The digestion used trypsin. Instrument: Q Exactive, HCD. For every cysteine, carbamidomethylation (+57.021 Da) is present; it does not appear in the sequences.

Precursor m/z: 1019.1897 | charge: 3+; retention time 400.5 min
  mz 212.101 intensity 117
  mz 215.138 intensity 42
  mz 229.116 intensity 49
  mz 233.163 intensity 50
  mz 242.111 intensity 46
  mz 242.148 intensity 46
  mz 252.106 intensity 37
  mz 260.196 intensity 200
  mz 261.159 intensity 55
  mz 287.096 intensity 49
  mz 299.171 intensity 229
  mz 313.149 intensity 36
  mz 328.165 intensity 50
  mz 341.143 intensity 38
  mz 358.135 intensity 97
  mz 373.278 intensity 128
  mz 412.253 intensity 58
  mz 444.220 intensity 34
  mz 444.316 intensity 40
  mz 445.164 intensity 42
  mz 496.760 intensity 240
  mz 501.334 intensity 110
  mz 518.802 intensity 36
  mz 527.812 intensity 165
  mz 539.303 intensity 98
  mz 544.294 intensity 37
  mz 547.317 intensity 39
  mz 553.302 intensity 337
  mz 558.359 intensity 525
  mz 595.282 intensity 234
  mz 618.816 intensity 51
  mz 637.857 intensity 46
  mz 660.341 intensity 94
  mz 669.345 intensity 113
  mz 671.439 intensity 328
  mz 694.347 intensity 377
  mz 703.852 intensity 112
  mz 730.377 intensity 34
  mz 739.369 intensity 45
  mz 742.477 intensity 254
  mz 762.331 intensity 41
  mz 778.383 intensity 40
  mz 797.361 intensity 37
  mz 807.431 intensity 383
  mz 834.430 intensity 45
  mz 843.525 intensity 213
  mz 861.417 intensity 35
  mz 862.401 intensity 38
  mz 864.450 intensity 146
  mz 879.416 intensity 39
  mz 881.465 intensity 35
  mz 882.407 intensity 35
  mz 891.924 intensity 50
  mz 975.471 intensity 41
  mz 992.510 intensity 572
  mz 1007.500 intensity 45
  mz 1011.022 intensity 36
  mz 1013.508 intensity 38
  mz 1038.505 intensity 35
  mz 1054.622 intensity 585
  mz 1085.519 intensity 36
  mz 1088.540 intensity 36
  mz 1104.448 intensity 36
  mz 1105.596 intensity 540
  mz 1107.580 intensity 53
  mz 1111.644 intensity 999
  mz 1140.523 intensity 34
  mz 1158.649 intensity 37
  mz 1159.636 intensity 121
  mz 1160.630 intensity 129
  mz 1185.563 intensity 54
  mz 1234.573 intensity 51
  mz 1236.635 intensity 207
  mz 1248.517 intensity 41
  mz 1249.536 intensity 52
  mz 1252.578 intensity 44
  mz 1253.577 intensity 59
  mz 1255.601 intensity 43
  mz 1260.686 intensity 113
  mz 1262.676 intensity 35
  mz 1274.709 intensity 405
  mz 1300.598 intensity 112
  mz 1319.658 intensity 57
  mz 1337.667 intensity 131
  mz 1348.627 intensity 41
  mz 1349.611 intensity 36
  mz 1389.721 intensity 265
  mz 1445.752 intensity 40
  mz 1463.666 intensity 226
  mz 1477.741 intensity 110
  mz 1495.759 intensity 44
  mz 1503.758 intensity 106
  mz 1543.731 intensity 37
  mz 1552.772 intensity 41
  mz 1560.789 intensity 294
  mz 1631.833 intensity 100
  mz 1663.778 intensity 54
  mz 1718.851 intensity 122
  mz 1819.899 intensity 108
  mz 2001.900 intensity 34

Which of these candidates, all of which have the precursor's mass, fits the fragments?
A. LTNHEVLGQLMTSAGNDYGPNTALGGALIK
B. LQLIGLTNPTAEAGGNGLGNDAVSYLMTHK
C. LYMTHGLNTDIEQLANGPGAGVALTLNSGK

A, peptide LTNHEVLGQLMTSAGNDYGPNTALGGALIK.

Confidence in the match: 0.99
What each peak is: 260.196 = y2 | 373.278 = y3 | 444.316 = y4 | 501.334 = y5 | 558.359 = y6 | 671.439 = y7 | 742.477 = y8 | 843.525 = y9 | 1054.622 = y11 | 527.812 = y11(2+) | 1111.644 = y12 | 1274.709 = y13 | 637.857 = y13(2+) | 1389.721 = y14 | 1503.758 = y15 | 1560.789 = y16 | 1631.833 = y17 | 1718.851 = y18 | 1819.899 = y19 | 215.138 = b2 | 595.282 = b5 | 694.347 = b6 | 807.431 = b7 | 864.450 = b8 | 992.510 = b9 | 496.760 = b9(2+) | 1105.596 = b10 | 553.302 = b10(2+) | 1236.635 = b11 | 618.816 = b11(2+) | 1337.667 = b12 | 669.345 = b12(2+) | 1495.759 = b14 | 1552.772 = b15 | 2001.900 = b19 | 518.802 = y11-H2O(2+) | 547.317 = y12-H2O(2+) | 975.471 = b9-NH3 | 544.294 = b10-H2O(2+) | 1319.658 = b12-H2O | 660.341 = b12-H2O(2+) | 703.852 = b13-H2O(2+) | 1477.741 = b14-H2O | 739.369 = b14-H2O(2+) | 882.407 = b17-H2O(2+) | 1013.508 = p-NH3(3+) | 212.101 = internal PN | 229.116 = internal EV | 242.148 = internal QL | 252.106 = internal NH | 287.096 = internal GND | 299.171 = internal LGQ | 313.149 = internal PNT | 358.135 = internal AGND | 412.253 = internal LGQL